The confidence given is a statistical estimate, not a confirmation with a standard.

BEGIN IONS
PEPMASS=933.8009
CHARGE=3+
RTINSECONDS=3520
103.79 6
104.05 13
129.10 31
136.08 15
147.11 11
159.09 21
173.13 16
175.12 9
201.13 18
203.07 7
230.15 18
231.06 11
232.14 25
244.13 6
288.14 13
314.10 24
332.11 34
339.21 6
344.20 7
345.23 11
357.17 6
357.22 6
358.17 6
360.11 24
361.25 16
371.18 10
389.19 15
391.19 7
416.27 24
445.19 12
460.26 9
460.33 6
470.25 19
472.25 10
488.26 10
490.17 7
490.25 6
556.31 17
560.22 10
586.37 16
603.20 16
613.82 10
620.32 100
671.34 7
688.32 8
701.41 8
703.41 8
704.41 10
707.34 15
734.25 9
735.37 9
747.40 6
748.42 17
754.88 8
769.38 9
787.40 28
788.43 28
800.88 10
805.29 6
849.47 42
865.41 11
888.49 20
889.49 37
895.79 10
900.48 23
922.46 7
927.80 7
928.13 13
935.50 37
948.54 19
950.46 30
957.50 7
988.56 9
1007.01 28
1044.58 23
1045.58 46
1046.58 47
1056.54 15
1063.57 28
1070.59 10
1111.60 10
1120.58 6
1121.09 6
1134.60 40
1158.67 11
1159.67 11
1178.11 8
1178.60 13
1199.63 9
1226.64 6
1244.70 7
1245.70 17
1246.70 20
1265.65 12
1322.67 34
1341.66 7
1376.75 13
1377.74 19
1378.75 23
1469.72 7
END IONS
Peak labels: 620.32 (y5) | 849.47 (y7) | 332.11 (b3) | 950.46 (y17²⁺) | 787.40 (b7) | 1007.01 (y18²⁺) | 314.10 (b3-H2O) | 900.48 (b8) | 948.54 (y8) | 470.25 (b9-H2O²⁺) | 748.42 (y6) | 556.31 (y9²⁺) | 136.08 (immonium Y) | 1056.54 (y19²⁺) | 1178.60 (y21²⁺ isotope) | 104.05 (immonium M) | 928.13 (prec-NH3³⁺) | 445.19 (b4) | 865.41 (y15²⁺) | 800.88 (y14²⁺) | 1070.59 (b10) | 613.82 (y10²⁺) | 560.22 (b5) | 1111.60 (y9) | 175.12 (y1) | 460.26 (int(KPFS)) | 1199.63 (b11) | 769.38 (b7-H2O) | 735.37 (y13²⁺) | 1178.11 (y21²⁺) | 688.32 (b6) | 1341.66 (y11) | 203.07 (b2) | 671.34 (y11²⁺) | 927.80 (prec-H2O³⁺) | 957.50 (b9) | 1469.72 (y13) | 357.22 (int(IDK)) | 1226.64 (y10) | 1120.58 (y20²⁺) | 358.17 (int(EID))
Peptide: DSEIDKVLGLEMGADDYVTKPFSNR - almost certain
Mods: none; Bond coverage: 19 of 24; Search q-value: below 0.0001; Protein: Transcriptional regulatory protein WalR (KII88_08455, A0AB35G179)
Likely co-fragmented peptide: DDEWGMAQFSDGIALGR [z=2] - 231.06 (b2) | 232.14 (y2) | 345.23 (y3) | 360.11 (b3) | 416.27 (y4) | 586.37 (y6) | 701.41 (y7) | 734.25 (b6) | 805.29 (b7) | 935.50 (y9) | 1063.57 (y10) | 1134.60 (y11) | 1265.65 (y12) | 1322.67 (y13)

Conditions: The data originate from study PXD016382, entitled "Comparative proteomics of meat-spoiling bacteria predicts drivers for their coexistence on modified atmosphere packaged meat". Sample conditions: material: bacterial cells; medium: meat simulation medium; time: exponential growth phase. Peptides were generated by digestion with trypsin. Fragmentation: HCD; instrument: Q Exactive HF-X.